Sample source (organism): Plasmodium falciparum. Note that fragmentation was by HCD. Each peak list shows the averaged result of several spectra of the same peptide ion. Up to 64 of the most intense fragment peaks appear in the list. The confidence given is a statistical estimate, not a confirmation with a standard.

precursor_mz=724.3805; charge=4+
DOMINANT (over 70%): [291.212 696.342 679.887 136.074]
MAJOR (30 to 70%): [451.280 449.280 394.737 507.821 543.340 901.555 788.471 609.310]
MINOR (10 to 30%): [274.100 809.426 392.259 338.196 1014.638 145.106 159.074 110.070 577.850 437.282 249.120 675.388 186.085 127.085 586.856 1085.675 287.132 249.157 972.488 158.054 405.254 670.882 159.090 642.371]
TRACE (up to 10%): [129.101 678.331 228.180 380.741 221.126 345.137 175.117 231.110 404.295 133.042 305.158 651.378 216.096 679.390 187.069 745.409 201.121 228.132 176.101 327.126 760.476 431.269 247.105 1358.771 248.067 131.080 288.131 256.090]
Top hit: (itraq4)-K(itraq4)EELIIASEGMFTGQYISC(cam)GTK(itraq4)
Estimated probability: 0.99
Other contenders: -
Mods: an iTRAQ 4-plex tag on the N-terminus, an iTRAQ 4-plex tag on K1, carbamidomethylation on C19 and an iTRAQ 4-plex tag on K22; Explained intensity: 87%; Cleavages seen: 16 of 21; Order not fixed by the main ion series: K1-E3, F12-Q15
Peak labels:
131.080 → AS-CO internal
133.042 → imm(C(cam))
136.074 → imm(Y)
145.106 → cleaved tag
159.074 → AS internal
186.085 → GQ internal
187.069 → EG internal
201.121 → IS internal
221.126 → FT-CO internal
231.110 → FT-H2O internal
248.067 → SC(cam) internal
249.120 → FT internal
256.090 → SEG-H2O internal
274.100 → SEG internal
287.132 → TGQ internal
288.131 → TGQ internal M+1
291.212 → y1
305.158 → y4 2+
338.196 → b3 2+
345.137 → ASEG internal
392.259 → y2
394.737 → b4 2+
431.269 → y3-H2O
449.280 → y3
451.280 → b5 2+
507.821 → b6 2+
543.340 → b7 2+
577.850 → b8-H2O 2+
586.856 → b8 2+
609.310 → y4
642.371 → b9-H2O 2+
651.378 → b9 2+
670.882 → b10-H2O 2+
675.388 → b3
678.331 → y5-H2O
679.887 → b10 2+
696.342 → y5
745.409 → b11 2+
760.476 → a4
788.471 → b4
809.426 → y6
901.555 → b5
972.488 → y7
1014.638 → b6
1085.675 → b7
1358.771 → b10